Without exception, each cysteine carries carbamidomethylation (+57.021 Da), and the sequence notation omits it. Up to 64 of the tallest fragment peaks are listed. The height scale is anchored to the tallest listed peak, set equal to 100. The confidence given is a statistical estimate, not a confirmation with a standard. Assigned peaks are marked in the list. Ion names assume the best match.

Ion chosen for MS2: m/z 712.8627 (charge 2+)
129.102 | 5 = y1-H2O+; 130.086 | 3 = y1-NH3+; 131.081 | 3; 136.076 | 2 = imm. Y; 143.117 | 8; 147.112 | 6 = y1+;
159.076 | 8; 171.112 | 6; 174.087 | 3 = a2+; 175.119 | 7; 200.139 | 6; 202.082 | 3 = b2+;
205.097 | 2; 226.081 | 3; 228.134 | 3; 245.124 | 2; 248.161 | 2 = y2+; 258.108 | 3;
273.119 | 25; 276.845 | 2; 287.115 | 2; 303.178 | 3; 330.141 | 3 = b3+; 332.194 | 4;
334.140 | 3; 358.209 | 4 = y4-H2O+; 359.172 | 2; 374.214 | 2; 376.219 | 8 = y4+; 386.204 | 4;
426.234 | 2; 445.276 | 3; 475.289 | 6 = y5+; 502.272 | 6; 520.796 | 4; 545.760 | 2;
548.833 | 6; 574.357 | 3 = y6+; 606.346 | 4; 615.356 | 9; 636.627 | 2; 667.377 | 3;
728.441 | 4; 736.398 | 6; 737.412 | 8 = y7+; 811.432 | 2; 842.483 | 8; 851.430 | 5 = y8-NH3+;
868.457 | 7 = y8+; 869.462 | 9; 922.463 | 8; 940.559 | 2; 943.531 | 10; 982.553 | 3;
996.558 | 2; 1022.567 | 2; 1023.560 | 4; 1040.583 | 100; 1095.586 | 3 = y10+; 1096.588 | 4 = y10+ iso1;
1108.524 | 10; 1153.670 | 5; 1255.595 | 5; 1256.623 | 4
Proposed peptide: NSQNLMYVVGATK
Probability: 0.99
PTMs: none | Calculated monoisotopic mass: 1423.7129 Da | Precursor error: -1.5 ppm | Bond coverage: 9 of 12 | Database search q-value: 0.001 | Protein: Orotidine 5'-phosphate decarboxylase (pyrF, A5FHG4) | Position in protein: 179-191 | Measured neutral mass: 1423.711 Da
Probably mixed in: SANLPTNLIQAQR (2+), giving 159.076 b2+, 175.119 y1+, 273.119 b3+, 303.178 y2+, 374.214 y3+, 386.204 b4+, 502.272 y4+, 615.356 y5+, 728.441 y6+, 811.432 b8+, 842.483 y7+, 943.531 y8+, 1040.583 y9+, 1153.670 y10+

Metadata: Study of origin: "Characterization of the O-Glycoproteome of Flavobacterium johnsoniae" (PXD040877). Organism: Flavobacterium johnsoniae UW101. Sample conditions: strain: UW101; extract: SDS-PAGE gel bands, trypsin digest. The protein sample was treated with trypsin for digestion. MS used: Orbitrap Fusion Lumos.